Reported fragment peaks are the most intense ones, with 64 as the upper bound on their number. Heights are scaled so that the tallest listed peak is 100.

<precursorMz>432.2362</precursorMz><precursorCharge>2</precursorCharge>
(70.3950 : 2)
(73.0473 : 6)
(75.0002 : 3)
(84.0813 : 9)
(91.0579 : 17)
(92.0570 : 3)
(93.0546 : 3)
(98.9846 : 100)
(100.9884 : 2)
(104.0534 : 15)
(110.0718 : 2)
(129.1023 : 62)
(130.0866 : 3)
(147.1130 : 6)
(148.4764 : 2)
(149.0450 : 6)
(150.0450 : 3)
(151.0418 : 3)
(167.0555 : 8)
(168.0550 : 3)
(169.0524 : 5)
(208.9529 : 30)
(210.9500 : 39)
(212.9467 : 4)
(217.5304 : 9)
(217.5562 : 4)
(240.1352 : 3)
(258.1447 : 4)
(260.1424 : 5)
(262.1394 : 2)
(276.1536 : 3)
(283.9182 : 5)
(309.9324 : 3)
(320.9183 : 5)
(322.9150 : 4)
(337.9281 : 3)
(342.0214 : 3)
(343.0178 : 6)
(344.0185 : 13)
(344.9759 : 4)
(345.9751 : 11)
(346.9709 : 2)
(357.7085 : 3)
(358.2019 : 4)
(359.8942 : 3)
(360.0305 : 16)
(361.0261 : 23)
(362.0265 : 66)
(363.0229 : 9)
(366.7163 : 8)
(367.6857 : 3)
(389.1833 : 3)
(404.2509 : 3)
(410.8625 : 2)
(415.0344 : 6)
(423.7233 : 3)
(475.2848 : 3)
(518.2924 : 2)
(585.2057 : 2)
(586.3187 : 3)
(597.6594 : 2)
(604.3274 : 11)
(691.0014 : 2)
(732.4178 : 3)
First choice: MKEAKEK - probable, 90%
Molecular formula: C36H66N10O12S
Calculated monoisotopic mass: 862.4582 Da
Precursor mass error: -0.5 ppm
Backbone bonds with an ion: 6 of 6
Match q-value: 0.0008
From protein: Small ribosomal subunit protein eS6 (Rps6, P62754)
Residues: 217-223
Protein's organism: Mus musculus
Neutral mass: 862.458 Da
Ion assignments:
(70.3950 : 2) unknown
(73.0473 : 6) unknown
(75.0002 : 3) unknown
(84.0813 : 9) Imm-K-NH3
(91.0579 : 17) unknown
(92.0570 : 3) unknown
(93.0546 : 3) unknown
(98.9846 : 100) unknown
(100.9884 : 2) unknown
(104.0534 : 15) Imm-M
(110.0718 : 2) unknown
(129.1023 : 62) y1-H2O
(130.0866 : 3) y1-NH3
(147.1130 : 6) y1
(148.4764 : 2) unknown
(149.0450 : 6) unknown
(150.0450 : 3) unknown
(151.0418 : 3) unknown
(167.0555 : 8) unknown
(168.0550 : 3) unknown
(169.0524 : 5) unknown
(208.9529 : 30) unknown
(210.9500 : 39) unknown
(212.9467 : 4) unknown
(217.5304 : 9) unknown
(217.5562 : 4) unknown
(240.1352 : 3) unknown
(258.1447 : 4) y2-H2O
(260.1424 : 5) b2
(262.1394 : 2) unknown
(276.1536 : 3) y2
(283.9182 : 5) unknown
(309.9324 : 3) unknown
(320.9183 : 5) unknown
(322.9150 : 4) unknown
(337.9281 : 3) unknown
(342.0214 : 3) unknown
(343.0178 : 6) unknown
(344.0185 : 13) unknown
(344.9759 : 4) unknown
(345.9751 : 11) unknown
(346.9709 : 2) unknown
(357.7085 : 3) y6-H2O²⁺
(358.2019 : 4) y6-NH3²⁺
(359.8942 : 3) unknown
(360.0305 : 16) unknown
(361.0261 : 23) unknown
(362.0265 : 66) unknown
(363.0229 : 9) unknown
(366.7163 : 8) y6²⁺
(367.6857 : 3) unknown
(389.1833 : 3) b3
(404.2509 : 3) y3
(410.8625 : 2) unknown
(415.0344 : 6) unknown
(423.7233 : 3) parent-NH3²⁺
(475.2848 : 3) y4
(518.2924 : 2) unknown
(585.2057 : 2) unknown
(586.3187 : 3) y5-H2O
(597.6594 : 2) unknown
(604.3274 : 11) y5
(691.0014 : 2) unknown
(732.4178 : 3) y6

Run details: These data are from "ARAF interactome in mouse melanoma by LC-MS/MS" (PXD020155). The analysed material came from Mus musculus. Sample details: strain: NRAS-mutated mouse melanoma cells; material: cultured melanoma cells; medium: HAM F-12 with 10% fetal bovine serum; extract: anti-ARAF immunoprecipitation, on-bead tryptic digest. Protein digestion was performed with trypsin. The measurements used Q Exactive HF-X as the mass spectrometer and HCD for fragmentation.